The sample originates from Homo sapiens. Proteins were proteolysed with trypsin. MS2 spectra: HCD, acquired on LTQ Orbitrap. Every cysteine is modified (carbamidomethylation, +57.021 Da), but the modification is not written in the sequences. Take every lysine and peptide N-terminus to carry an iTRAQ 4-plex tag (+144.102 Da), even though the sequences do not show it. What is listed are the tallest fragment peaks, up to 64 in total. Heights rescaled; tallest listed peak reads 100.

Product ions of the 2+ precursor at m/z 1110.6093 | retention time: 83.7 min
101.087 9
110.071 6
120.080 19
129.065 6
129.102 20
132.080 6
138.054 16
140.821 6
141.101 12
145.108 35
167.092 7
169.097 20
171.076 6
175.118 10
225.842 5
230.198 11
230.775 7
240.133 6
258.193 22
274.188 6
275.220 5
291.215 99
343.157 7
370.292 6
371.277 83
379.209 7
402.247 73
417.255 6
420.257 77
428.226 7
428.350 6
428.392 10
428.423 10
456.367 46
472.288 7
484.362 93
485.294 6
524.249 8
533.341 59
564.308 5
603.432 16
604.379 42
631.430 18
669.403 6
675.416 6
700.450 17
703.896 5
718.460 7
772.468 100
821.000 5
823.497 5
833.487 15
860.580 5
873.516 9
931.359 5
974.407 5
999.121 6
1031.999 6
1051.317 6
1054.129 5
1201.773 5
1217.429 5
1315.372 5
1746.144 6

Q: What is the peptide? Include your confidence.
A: LLLFSDGNSQGATPAAIEK (prob. 0.99)

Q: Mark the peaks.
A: 120.080 immonium F; 129.065 GA internal; 141.101 PA-CO internal; 145.108 cleaved tag; 169.097 PA internal; 230.198 a1+; 240.133 PAA internal; 258.193 b1+; 274.188 y1-NH3+; 291.215 y1+; 371.277 b2+; 402.247 y2-H2O+; 420.257 y2+; 456.367 a3+; 484.362 b3+; 533.341 y3+; 603.432 a4+; 604.379 y4+; 631.430 b4+; 675.416 y5+; 700.450 b5-H2O+; 718.460 b5+; 772.468 y6+; 833.487 b6+; 873.516 y7+

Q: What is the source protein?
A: Collagen alpha-1(VI) chain (COL6A1, P12109), residues 939 to 957.

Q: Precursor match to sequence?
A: m/z (calc) = 1110.6093; error = 0.0 ppm.